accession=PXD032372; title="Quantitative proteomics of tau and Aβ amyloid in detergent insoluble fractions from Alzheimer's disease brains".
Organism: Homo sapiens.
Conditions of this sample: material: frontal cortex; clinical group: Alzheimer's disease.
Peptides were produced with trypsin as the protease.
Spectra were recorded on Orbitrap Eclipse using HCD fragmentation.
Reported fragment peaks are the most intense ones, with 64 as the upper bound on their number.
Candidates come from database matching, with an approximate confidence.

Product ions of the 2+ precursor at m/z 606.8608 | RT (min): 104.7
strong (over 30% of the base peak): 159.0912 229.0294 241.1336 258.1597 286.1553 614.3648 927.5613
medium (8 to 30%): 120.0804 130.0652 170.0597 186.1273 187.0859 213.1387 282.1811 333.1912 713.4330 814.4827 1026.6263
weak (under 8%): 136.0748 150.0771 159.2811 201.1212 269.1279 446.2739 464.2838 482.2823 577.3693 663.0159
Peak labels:
| m/z | ion |
|---|---|
| 333.1912 | y2 +WK |
| 446.2739 | y3 +I |
| 614.3648 | y5 +PA |
| 713.4330 | y6 +V |
| 814.4827 | y7 +T |
| 927.5613 | y8 +I |
| 464.2838 | y8(2+) |
| 1026.6263 | y9 +V |
| 286.1553 | b2 +WV |
| 482.2823 | b4-18 |
| 258.1597 | a2 |
| 201.1212 | internal TV |
| 282.1811 | internal PAI |
| 159.0912 | imm. W |
Likeliest peptide: WVITVPAIWK
Match confidence: 50%
Runners-up: WVLTVPAIWK, 50%
Observed mass: 1211.707 Da